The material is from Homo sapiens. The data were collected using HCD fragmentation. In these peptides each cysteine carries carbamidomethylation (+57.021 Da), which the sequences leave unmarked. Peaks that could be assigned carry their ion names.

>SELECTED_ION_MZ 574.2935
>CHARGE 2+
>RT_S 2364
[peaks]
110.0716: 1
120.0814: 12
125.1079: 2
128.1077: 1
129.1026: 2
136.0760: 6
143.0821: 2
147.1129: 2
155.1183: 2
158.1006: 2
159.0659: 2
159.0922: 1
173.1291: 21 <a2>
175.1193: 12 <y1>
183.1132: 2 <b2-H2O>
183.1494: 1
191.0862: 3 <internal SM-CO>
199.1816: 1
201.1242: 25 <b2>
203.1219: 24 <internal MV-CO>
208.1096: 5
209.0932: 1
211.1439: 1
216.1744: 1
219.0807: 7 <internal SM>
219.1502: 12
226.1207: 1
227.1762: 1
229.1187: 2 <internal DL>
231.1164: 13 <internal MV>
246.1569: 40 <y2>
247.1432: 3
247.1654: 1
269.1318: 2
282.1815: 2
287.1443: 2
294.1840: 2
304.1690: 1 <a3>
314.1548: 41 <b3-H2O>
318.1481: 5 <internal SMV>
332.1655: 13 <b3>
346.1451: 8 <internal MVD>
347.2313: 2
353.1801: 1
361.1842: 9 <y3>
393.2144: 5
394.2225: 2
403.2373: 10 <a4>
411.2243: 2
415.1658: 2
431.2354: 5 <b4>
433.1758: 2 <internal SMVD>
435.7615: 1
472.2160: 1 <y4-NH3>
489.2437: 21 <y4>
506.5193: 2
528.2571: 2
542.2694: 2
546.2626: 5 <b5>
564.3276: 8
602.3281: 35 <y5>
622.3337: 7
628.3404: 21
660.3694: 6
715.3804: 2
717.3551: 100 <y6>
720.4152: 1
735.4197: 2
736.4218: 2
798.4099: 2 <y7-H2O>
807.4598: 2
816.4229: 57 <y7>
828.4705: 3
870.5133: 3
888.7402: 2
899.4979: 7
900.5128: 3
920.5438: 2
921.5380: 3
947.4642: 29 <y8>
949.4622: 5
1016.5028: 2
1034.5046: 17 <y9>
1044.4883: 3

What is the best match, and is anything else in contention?
LSMVDLQDAR
Confidence in the match: firm, 99%